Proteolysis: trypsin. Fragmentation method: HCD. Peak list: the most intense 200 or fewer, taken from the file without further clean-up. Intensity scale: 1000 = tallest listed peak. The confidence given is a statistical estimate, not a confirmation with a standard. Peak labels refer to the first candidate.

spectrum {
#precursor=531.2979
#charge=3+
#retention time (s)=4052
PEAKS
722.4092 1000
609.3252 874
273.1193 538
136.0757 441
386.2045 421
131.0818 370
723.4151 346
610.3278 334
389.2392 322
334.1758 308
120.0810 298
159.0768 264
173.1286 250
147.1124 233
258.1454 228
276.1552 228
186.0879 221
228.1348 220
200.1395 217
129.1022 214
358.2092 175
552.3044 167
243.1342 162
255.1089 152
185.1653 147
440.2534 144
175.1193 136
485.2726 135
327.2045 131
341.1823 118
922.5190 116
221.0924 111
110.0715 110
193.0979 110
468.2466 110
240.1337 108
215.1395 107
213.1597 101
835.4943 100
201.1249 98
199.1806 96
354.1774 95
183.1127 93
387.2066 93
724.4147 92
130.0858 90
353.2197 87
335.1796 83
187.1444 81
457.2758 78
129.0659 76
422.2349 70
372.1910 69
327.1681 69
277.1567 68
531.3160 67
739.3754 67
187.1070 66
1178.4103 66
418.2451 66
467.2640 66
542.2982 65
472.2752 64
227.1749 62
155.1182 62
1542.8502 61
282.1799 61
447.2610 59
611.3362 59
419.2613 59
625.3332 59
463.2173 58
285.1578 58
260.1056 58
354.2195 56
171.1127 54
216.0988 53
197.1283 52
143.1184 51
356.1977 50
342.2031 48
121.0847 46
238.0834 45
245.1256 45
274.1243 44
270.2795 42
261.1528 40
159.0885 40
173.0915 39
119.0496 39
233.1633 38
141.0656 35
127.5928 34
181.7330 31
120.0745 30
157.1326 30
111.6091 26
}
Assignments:
y1 147.1124
y2 276.1552
y3 389.2392
y4 552.3044
y5 609.3252
y6 722.4092
y7 835.4943
y7(2+) 418.2451
y8 922.5190
b2 159.0768
b3 273.1193
b4 386.2045
b5 485.2726
b6 542.2982
y1-18 129.1022
y1-17 130.0858
y2-18 258.1454
b2-18 141.0656
b3-18 255.1089
b5-18 467.2640
b5-17 468.2466
b8-18 739.3754
a2 131.0818
a3 245.1256
a4 358.2092
a5 457.2758
internal IG-28 143.1184
internal IG 171.1127
internal SI-28 173.1286
internal SI-18 183.1127
internal LV-28 185.1653
internal AN 186.0879
internal GY-28 193.0979
internal II-28 199.1806
internal NL-28 200.1395
internal SI 201.1249
internal LV 213.1597
internal LE-28 215.1395
internal QS 216.0988
internal GY 221.0924
internal II 227.1749
internal NL 228.1348
internal LE 243.1342
internal YL 277.1567
internal VGQ 285.1578
internal NLV 327.2045
internal IGY 334.1758
internal VGQS 372.1910
internal IIGY 447.2610
internal GYLE 463.2173
immonium Y 136.0757
b3 iso1 274.1243
internal IGY iso1 335.1796
b4 iso1 387.2066
y5 iso1 610.3278
y5 iso2 611.3362
y6 iso1 723.4151
y6 iso2 724.4147
Top hit: SANLVGQSIIGYLEK (0.99)
PTMs: none
Theoretical neutral mass: 1590.8617 Da
Intensity explained: 80%
Bond coverage: 13 of 14
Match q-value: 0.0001
Measured neutral mass: 1590.872 Da